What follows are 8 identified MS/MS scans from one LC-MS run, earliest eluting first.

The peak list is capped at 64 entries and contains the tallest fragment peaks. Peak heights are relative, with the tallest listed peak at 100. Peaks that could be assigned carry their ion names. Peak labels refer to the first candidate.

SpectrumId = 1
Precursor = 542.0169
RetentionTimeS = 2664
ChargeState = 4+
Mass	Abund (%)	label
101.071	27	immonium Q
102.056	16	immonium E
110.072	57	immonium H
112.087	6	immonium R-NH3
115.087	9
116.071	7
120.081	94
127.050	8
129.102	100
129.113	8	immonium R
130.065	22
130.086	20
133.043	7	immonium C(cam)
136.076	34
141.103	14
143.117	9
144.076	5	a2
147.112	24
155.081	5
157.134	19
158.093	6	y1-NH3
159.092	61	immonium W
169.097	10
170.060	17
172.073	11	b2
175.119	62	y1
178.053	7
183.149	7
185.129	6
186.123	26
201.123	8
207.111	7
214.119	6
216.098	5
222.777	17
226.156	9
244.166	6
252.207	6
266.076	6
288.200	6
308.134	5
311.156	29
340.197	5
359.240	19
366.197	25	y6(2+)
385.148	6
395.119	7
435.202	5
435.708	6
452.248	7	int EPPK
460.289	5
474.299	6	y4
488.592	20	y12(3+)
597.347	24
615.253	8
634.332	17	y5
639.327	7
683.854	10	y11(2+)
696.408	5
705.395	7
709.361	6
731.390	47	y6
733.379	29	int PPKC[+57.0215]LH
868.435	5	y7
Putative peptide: NGQWSEPPKC[+57.0215]LHPC[+57.0215]VISR [0.90]
Share of listed intensity explained: 40%
Order not fixed by the main ion series: N1-G2, Q3-E6, P8-L11, V15-S17

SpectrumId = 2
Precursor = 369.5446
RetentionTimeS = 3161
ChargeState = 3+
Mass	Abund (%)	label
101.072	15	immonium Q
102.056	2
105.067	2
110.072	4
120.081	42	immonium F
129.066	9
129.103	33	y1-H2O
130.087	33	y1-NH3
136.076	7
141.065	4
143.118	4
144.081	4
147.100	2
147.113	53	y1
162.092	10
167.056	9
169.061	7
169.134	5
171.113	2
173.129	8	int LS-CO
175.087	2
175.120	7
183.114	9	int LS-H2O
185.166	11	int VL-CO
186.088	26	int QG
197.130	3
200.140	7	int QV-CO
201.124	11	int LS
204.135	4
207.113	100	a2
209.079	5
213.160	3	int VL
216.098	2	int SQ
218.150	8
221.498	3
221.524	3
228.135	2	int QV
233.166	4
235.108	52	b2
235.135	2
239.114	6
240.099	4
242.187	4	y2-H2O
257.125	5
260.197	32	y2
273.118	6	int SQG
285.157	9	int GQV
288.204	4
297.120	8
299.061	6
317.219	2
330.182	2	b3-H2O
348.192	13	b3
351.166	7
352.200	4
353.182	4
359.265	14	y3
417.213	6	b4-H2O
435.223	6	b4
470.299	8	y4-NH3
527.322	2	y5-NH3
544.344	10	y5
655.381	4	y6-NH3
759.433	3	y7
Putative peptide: SFLSQGQVLK [0.99]
Share of listed intensity explained: 77%
Protein: ATP synthase peripheral stalk subunit OSCP, mitochondrial (ATP5PO, P48047)
Order not fixed by the main ion series: S1-F2, G6-Q7

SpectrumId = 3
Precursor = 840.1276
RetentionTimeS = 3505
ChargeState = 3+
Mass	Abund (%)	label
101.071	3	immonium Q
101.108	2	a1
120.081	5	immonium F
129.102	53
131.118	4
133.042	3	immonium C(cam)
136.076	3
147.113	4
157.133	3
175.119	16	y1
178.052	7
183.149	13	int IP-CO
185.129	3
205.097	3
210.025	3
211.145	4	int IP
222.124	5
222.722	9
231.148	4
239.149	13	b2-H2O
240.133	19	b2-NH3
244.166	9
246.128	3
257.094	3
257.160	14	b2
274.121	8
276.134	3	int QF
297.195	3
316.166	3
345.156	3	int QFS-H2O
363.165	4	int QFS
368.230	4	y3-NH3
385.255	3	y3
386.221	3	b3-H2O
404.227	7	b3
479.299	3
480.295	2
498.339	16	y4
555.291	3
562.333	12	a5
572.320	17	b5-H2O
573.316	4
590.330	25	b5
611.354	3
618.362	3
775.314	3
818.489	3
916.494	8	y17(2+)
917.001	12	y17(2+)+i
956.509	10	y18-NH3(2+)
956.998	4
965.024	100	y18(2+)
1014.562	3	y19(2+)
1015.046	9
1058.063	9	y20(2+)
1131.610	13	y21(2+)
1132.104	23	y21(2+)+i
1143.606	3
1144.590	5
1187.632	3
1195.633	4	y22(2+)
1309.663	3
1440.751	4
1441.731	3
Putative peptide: KQFSVPPAPTRPSC[+57.0215]PAVAEIPLR [0.90]
Share of listed intensity explained: 66%
Protein: Kinesin-like protein KIF2C (KIF2C, Q99661)
Order not fixed by the main ion series: P7-E19, P21-L22

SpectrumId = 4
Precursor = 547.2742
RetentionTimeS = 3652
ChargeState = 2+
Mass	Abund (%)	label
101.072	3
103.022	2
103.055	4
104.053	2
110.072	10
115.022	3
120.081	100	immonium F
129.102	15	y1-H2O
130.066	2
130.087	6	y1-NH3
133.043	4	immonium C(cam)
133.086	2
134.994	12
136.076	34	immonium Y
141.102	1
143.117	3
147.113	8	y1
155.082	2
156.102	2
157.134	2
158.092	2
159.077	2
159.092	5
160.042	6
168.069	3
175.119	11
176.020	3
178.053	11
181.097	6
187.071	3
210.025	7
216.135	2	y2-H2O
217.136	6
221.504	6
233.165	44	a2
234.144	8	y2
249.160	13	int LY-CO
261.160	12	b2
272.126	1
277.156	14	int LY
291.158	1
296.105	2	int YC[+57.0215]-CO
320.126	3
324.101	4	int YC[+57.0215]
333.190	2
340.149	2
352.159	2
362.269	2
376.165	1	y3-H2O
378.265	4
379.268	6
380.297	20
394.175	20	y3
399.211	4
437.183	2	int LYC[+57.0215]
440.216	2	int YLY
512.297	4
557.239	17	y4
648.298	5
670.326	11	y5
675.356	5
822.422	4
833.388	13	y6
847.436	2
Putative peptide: FLYLYC[+57.0215]SK [0.99]
Share of listed intensity explained: 64%
Protein: Autophagy-related protein 2 homolog B (ATG2B, Q96BY7)
Order not fixed by the main ion series: F1-L2

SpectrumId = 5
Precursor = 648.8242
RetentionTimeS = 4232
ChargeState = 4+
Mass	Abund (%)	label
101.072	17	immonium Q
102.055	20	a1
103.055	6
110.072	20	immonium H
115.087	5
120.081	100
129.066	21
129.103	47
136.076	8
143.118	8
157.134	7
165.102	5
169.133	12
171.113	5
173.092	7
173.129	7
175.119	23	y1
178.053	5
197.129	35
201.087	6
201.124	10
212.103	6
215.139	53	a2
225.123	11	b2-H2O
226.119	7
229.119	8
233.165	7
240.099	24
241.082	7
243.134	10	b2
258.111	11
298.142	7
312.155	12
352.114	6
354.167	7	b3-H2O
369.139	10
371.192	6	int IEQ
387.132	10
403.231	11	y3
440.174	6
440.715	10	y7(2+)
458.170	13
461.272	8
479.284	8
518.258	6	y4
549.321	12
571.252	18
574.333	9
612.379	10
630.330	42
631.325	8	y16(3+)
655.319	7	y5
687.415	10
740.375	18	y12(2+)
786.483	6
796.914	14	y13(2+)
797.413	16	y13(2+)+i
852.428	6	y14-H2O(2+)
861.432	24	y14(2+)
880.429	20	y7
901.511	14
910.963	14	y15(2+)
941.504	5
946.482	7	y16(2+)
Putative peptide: EIEQEAAVELSQLRDPQHDLDR isolated at M+1 [0.90]
Share of listed intensity explained: 36%
Protein: Cytochrome b-c1 complex subunit Rieske, mitochondrial (UQCRFS1, P47985)
Order not fixed by the main ion series: E1-I2, E3-A6, S11-D15, P16-Q17, L20-D21

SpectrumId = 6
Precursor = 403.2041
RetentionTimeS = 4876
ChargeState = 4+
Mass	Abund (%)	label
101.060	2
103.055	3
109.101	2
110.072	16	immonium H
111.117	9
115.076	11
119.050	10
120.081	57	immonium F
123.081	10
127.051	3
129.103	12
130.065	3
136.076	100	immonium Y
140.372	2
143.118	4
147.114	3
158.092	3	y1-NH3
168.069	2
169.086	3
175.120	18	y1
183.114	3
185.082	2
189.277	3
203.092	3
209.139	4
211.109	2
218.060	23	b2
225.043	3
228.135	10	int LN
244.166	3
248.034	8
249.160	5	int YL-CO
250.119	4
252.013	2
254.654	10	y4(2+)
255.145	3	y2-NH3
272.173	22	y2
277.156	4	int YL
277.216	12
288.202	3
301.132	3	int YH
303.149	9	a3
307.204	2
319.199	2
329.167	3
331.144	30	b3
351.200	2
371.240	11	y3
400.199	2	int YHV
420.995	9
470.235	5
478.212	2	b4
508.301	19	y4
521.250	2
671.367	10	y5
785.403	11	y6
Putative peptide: C[+57.0215]GIFAYLNYHVPR [0.99]
Share of listed intensity explained: 70%
Protein: Glutamine--fructose-6-phosphate aminotransferase [isomerizing] 1 (GFPT1, Q06210)
Order not fixed by the main ion series: C1-G2, A5-L7

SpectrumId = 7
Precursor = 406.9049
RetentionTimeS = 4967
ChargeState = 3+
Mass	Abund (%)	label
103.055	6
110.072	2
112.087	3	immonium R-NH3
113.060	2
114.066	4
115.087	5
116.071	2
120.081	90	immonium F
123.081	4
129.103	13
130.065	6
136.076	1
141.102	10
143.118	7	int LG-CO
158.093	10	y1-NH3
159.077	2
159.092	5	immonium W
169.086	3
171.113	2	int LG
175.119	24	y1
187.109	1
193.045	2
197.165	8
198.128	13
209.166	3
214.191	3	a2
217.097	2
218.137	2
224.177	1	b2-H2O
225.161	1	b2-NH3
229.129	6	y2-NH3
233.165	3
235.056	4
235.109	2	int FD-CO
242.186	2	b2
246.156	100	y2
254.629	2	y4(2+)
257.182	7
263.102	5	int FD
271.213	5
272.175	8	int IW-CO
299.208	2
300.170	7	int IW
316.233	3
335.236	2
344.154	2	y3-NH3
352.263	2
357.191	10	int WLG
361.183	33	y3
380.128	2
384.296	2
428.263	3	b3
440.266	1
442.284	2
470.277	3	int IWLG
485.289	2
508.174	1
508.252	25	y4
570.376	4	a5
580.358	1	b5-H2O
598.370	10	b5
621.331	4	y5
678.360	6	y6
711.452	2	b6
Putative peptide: KIWLGLFDAR [0.99]
Share of listed intensity explained: 75%
Protein: Arf-GAP domain and FG repeat-containing protein 2 (AGFG2, O95081)
Order not fixed by the main ion series: K1-I2

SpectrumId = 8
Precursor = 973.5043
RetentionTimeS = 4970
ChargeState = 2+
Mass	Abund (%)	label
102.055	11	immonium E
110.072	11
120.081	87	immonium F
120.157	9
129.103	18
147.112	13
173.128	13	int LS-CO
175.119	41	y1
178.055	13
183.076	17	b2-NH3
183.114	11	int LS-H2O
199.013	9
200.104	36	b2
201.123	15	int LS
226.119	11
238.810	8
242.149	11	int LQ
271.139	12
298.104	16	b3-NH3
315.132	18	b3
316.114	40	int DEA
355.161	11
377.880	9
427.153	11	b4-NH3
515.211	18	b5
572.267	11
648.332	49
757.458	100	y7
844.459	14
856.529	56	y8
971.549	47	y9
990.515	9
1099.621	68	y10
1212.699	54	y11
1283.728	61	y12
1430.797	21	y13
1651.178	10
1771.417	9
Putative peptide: AQDEAFALQDVPLSSVVR isolated at M+1 [0.90]
Share of listed intensity explained: 77%
Protein: Large ribosomal subunit protein uL11m (MRPL11, Q9Y3B7)
Order not fixed by the main ion series: A1-Q2, E4-A5, P12-V17

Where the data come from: Sampled organism(s): Homo sapiens. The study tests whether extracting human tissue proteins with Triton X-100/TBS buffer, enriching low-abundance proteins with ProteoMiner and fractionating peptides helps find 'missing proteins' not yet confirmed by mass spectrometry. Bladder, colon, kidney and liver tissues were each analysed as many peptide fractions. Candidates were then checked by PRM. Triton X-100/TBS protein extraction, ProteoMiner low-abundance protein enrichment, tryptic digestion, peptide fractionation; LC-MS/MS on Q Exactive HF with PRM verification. Conditions of this sample: material: colon tissue; method: LC-MS/MS, Q Exactive HF. The proteins had been digested by trypsin. Fragment ions were generated by HCD.